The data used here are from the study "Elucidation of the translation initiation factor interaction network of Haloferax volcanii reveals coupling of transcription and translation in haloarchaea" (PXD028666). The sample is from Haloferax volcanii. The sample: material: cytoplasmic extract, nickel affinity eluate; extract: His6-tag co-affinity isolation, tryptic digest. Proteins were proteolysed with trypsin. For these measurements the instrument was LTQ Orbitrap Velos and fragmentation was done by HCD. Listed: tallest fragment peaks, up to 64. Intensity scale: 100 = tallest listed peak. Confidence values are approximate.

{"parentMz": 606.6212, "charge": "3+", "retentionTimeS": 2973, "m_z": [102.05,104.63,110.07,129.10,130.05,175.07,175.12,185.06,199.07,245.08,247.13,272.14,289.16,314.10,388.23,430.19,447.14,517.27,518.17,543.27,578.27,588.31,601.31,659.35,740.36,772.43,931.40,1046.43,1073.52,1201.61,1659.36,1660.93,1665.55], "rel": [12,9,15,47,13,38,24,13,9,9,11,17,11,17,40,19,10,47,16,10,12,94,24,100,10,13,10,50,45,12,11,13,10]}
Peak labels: 175.12: y1 +R, 289.16: y2 +N, 388.23: y3 +V, 517.27: y4 +E, 588.31: y5 +A, 659.35: y6 +A, 772.43: y7 +I, 1073.52: y10 +GED, 1201.61: y11 +K, 601.31: y11(2+), 447.14: b4, 518.17: b5 +A, 931.40: b9, 1046.43: b10 +D, 272.14: y2-NH3, 185.06: b2-H2O, 314.10: b3-H2O, 175.07: a2, 245.08: ED internal, 430.19: KGED internal, 102.05: imm(E)
Proposed peptide: DSEDAVKGEDIAAEVNR (0.99)
Elemental formula: C73H120N22O32
Error: -1.2 ppm
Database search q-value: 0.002
Protein match: Rrf2 family transcriptional regulator (JK351_09405, A0A8T5CXZ1)
Precursor neutral mass: 1816.842 Da